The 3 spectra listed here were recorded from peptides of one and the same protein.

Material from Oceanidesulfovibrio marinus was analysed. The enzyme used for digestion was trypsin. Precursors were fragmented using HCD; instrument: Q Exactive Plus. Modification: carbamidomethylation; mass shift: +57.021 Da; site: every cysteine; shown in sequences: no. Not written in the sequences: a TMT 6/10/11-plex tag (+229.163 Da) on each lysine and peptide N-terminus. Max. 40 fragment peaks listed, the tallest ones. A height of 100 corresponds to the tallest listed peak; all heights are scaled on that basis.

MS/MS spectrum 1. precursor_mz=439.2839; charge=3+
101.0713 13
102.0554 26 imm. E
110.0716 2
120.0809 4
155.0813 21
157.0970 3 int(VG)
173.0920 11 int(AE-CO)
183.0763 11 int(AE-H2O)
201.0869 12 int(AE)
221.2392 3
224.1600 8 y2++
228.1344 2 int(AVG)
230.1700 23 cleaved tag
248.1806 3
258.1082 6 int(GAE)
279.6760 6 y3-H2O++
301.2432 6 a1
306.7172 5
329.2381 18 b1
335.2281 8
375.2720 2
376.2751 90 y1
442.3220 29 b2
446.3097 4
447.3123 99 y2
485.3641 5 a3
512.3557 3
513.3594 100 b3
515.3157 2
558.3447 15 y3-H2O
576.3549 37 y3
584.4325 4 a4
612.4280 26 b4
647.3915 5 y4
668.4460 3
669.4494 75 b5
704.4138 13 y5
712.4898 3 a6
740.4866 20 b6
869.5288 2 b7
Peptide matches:
1. VLAVGAEAK: 0.99

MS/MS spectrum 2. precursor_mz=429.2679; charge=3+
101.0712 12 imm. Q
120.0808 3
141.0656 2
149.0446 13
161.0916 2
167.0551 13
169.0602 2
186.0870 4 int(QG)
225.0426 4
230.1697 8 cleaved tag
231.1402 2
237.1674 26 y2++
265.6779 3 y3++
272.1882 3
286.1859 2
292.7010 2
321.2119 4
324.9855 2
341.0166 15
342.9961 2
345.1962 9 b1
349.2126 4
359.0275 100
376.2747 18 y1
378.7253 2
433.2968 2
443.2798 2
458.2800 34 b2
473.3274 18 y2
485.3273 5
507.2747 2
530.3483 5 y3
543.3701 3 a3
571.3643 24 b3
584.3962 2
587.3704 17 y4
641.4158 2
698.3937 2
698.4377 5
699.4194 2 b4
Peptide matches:
1. DLIQGGPK: 0.99

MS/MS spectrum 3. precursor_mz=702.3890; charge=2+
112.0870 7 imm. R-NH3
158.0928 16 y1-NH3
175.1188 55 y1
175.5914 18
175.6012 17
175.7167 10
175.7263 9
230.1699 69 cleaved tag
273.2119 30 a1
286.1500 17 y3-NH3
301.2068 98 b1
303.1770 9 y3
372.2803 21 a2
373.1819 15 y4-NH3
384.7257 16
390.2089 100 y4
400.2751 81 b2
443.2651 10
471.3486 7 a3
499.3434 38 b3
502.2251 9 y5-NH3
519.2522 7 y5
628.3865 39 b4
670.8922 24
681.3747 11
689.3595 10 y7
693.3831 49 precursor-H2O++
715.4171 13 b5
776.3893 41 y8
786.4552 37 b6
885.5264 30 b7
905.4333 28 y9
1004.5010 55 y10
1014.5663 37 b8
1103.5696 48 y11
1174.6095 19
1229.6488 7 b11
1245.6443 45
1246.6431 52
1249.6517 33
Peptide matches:
1. AVVESAVESGAR: 0.99

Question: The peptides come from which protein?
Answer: Cell shape-determining protein MreB (mreB, A0A6P1ZIH9).

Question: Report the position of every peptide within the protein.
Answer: VLAVGAEAK (49-57), AVVESAVESGAR (121-132), DLIQGGPK (236-243).

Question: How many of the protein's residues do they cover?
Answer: Of the 341 residues in the protein, the peptides cover 29, or 9%.